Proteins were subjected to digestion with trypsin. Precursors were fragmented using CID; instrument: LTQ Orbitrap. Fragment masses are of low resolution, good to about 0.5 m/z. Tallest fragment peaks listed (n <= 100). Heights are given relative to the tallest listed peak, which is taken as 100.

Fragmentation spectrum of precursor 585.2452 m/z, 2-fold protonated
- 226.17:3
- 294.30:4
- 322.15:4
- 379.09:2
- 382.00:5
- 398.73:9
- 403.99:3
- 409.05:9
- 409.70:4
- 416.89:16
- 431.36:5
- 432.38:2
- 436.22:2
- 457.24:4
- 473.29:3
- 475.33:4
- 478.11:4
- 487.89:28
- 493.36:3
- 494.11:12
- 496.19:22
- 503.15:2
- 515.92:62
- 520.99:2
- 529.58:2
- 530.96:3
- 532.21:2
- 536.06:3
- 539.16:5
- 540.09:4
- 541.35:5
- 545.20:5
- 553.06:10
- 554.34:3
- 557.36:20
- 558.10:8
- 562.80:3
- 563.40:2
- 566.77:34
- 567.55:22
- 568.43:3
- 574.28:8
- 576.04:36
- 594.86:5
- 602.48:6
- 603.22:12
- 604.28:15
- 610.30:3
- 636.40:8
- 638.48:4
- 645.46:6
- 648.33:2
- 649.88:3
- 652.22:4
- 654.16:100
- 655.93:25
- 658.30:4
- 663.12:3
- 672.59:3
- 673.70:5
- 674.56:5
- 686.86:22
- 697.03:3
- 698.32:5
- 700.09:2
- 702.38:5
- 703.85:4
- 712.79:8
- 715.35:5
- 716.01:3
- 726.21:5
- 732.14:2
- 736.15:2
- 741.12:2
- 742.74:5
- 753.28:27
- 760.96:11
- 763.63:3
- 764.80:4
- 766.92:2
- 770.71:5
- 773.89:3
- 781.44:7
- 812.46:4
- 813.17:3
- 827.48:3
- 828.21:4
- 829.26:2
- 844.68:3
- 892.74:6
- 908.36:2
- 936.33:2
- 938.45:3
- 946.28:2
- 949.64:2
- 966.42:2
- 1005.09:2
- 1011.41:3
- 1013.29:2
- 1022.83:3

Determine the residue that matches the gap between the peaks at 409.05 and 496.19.
The spacing of 87.14 matches serine (S), whose residue mass is 87.03.

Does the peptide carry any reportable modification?
Yes (cyclisation to pyroglutamate on the N-terminus, oxidation on M4 and oxidation on M10).

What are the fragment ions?
y3 = 409.05; y4 = 496.19; y5 = 566.77; y6 = 654.16; y7 = 753.28; y9 2+ = 494.11; b4 = 416.89; b5 = 515.92; b6 = 603.22; b8 = 760.96; y4-H2O = 478.11; precursor-H2O 2+ = 576.04

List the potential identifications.
[-17.0265]-QASM[+15.9949]VSASDM[+15.9949]K
Conf.: near certain, 99%

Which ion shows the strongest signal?
m/z 654.16 corresponds to y6, i.e. the last 6 residues (SASDMK), charge 1+.

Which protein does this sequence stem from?
Large ribosomal subunit protein bL35 (rpmI, A0A2T5IR04), residues 46 to 56.

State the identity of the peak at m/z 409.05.
It is y3 at m/z 409.05: the last 3 residues (DMK), charge 1+.

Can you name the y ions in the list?
y3, y4, y5, y6, y7 and y9.